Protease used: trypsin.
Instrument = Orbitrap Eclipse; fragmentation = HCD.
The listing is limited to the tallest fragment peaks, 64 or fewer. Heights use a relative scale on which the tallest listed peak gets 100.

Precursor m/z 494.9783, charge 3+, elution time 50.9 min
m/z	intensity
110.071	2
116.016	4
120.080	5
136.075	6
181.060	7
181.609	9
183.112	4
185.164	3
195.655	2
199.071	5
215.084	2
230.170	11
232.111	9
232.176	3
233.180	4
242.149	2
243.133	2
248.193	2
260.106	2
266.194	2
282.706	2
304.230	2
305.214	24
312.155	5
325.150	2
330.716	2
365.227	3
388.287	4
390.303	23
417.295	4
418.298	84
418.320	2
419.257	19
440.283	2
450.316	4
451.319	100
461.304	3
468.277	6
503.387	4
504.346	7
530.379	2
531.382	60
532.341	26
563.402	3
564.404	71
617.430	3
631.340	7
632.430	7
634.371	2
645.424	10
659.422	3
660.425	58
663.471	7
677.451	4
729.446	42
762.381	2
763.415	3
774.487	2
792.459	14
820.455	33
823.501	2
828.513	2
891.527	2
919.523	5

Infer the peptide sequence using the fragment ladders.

Given a precursor m/z of 494.9783 and a charge of 3+, the neutral mass equals 1481.913 Da.

Series: y; read from: C-terminus; start: water plus a proton (19.018):
y1 451.319: +432.301 = K(+304.21)
y2 564.404: +113.085 = L/I
y3 663.471: +99.067 = V
y4 823.501: +160.030 = C(+57.02)
Intact peptide (MH+) less the final y ion: 659.42 = unidentified residues

b ions, from the N-terminus, starting at a proton (1.007):
b1 418.298: +417.291 = L/I with the terminal +304.21
b2 531.382: +113.084 = L/I
b3 660.425: +129.043 = E
b4 820.455: +160.030 = C(+57.02)
b5 919.523: +99.068 = V
How far from the last b ion to MH+ minus water? 545.39 = perhaps K(+304.21) + L/I (order unknown)

The peptide [TMTpro]-ILEC[Carbamidomethyl]VIK[TMTpro] is the match, with a theoretical mass of 1481.914 Da. Note that the steps do not separate L from I.

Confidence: very high
Assignments:
- y1 +K[TMTpro], 451.319
- y2 +I, 564.404
- y2++, 282.706
- y3 +V, 663.471
- y4 +C[Carbamidomethyl], 823.501
- b1 +[TMTpro]-I, 418.298
- b2 +L, 531.382
- b3 +E, 660.425
- b4 +C[Carbamidomethyl], 820.455
- b5 +V, 919.523
- a1, 390.303
- a2, 503.387
- a3, 632.430
- a4, 792.459
- a5, 891.527
- internal-C[Carbamidomethyl]V-CO, 232.111
- internal-LE, 243.133
- internal-C[Carbamidomethyl]V, 260.106
- whole tag, 305.214